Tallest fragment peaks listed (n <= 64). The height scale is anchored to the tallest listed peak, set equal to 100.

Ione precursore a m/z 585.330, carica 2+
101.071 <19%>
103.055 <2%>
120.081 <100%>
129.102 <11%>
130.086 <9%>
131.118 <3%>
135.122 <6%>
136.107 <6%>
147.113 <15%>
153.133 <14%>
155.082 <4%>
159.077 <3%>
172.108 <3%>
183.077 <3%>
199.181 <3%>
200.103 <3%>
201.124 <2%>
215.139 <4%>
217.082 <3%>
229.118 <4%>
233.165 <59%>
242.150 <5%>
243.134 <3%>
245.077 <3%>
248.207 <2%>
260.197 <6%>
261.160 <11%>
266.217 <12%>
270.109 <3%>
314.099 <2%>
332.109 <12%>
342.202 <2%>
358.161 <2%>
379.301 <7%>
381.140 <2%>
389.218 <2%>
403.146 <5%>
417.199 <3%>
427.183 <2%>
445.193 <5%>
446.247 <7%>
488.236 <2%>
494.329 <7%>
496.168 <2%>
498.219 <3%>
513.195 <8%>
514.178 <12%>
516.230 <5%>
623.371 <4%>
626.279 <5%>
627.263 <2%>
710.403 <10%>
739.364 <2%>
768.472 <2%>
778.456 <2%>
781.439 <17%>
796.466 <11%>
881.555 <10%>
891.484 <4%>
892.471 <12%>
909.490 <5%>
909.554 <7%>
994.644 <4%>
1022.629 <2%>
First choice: FLQASEDLLK[+6.0201]
Confidence in the match: 99%
Modifications: a heavy SILAC label on K10; Theoretical neutral mass: 1168.6435 Da; Intensity explained: 69%; Bonds covered: 8 of 9; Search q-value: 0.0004; Measured neutral mass: 1168.645 Da; Order not shown by the fragments: F1-L2
Peaks accounted for: 101.07 [Imm-Q]; 120.08 [Imm-F]; 135.12 [y1-18]; 136.11 [y1-17]; 153.13 [y1]; 159.08 [internal-AS]; 172.11 [internal-QA-28]; 200.10 [internal-QA]; 201.12 [internal-DL-28]; 217.08 [internal-SE]; 229.12 [internal-DL]; 233.17 [a2]; 242.15 [internal-LQ]; 245.08 [internal-ED]; 248.21 [y2-18]; 261.16 [b2]; 266.22 [y2]; 314.10 [internal-SED-18]; 332.11 [internal-SED]; 342.20 [internal-DLL]; 358.16 [internal-EDL]; 379.30 [y3]; 389.22 [b3]; 403.15 [internal-ASED]; 445.19 [internal-SEDL]; 446.25 [y8-18^2]; 494.33 [y4]; 623.37 [y5]; 710.40 [y6]; 781.44 [y7]; 891.48 [y8-18]; 892.47 [y8-17]

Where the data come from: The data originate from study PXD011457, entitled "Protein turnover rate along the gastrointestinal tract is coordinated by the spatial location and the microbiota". Sample from Mus musculus. The proteins underwent trypsin digestion. Fragmentation was done with HCD.